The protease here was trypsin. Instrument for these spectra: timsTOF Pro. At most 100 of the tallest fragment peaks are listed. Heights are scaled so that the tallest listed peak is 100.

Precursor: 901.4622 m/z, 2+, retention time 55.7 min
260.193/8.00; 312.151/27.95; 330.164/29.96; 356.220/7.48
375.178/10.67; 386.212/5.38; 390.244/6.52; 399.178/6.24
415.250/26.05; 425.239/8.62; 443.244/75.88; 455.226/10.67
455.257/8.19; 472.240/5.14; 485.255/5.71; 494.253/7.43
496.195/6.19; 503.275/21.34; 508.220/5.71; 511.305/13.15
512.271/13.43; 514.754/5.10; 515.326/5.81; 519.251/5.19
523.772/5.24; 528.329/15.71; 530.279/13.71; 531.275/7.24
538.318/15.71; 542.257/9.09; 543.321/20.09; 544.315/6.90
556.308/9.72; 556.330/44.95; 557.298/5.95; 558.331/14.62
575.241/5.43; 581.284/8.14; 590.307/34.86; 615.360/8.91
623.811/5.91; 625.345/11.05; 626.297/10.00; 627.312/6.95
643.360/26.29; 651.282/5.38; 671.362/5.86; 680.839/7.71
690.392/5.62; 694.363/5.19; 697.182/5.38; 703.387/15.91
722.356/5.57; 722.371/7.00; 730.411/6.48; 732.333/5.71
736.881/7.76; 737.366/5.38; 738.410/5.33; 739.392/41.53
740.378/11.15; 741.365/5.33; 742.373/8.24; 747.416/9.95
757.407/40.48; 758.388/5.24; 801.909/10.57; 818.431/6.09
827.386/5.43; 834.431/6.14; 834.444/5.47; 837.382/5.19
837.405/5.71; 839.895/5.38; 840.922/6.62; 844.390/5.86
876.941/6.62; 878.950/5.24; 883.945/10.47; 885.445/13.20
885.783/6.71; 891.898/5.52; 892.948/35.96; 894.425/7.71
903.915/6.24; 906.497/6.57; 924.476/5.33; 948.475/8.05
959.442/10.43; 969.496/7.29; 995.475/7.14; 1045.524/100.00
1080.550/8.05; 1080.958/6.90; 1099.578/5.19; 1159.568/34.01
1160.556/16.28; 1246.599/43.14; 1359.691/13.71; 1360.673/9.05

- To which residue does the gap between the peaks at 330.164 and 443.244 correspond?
  The observed gap, 113.080, agrees with the residue mass of leucine or isoleucine (L/I), 113.084.

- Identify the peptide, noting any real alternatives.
  LSELLSNPNMLSNELK
Est. probability: 99%

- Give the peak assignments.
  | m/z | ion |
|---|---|
| 260.193 | y2 |
| 503.275 | y4 |
| 590.307 | y5 |
| 703.387 | y6 |
| 834.444 | y7 |
| 948.475 | y8 |
| 1045.524 | y9 |
| 1159.568 | y10 |
| 1246.599 | y11 |
| 623.811 | y11^2 |
| 1359.691 | y12 |
| 736.881 | y13^2 |
| 330.164 | b3 |
| 443.244 | b4 |
| 556.330 | b5 |
| 643.360 | b6 |
| 757.407 | b7 |
| 514.754 | y9-NH3^2 |
| 312.151 | b3-H2O |
| 425.239 | b4-H2O |
| 538.318 | b5-H2O |
| 625.345 | b6-H2O |
| 739.392 | b7-H2O |
| 740.378 | b7-NH3 |
| 415.250 | a4 |
| 892.948 | p-NH3^2 |

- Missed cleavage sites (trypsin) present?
  Zero.

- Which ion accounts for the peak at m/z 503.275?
  The ion y4 accounts for m/z 503.275: the last 4 residues (NELK), charge 1+.

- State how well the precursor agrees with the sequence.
  Error in ppm: -10.7 (calculated m/z 901.4719).

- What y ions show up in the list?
  y2, y4, y5, y6, y7, y8, y9, y10, y11, y12 and y13.